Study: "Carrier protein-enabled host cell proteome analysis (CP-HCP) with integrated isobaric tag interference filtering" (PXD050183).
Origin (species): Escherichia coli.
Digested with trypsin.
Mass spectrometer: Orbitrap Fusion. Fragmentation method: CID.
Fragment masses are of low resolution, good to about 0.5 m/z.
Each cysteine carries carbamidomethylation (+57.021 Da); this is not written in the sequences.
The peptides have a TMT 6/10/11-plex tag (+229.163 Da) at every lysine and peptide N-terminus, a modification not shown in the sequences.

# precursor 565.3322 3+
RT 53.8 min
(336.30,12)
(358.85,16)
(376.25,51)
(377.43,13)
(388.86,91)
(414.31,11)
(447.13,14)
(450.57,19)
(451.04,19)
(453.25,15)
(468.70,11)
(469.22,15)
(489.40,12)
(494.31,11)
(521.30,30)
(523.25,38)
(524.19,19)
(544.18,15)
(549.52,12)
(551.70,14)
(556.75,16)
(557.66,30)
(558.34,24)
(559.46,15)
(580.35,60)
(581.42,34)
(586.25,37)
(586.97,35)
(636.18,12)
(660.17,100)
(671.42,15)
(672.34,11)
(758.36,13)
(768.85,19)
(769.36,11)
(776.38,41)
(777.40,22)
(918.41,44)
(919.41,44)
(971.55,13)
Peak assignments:
376.25  y1
377.43  y1 iso1
388.86  y5^2+
414.31  b2
469.22  y6^2+
523.25  y2
557.66  b9^2+
558.34  b4
580.35  y3
586.25  b10^2+
660.17  b11^2+
671.42  b5
758.36  b6 or y5-H2O
776.38  y5
777.40  y5 iso1
918.41  b7
What it could be:
- LASGLSCPVGFK	99%
Modified residues: only the fixed ones
Chemical formula: C71[13C]8H130N16[15N]2O20S
Intensity explained: 59%
Cleavages seen: 8 of 11
Source protein: Phospho-2-dehydro-3-deoxyheptonate aldolase, Phe-sensitive (aroG, P0AB92)
Residues: 175-186
Taxon: Escherichia coli
Precursor neutral mass: 1692.975 Da
Order not shown by the fragments: L1-A2, S3-G4, P8-V9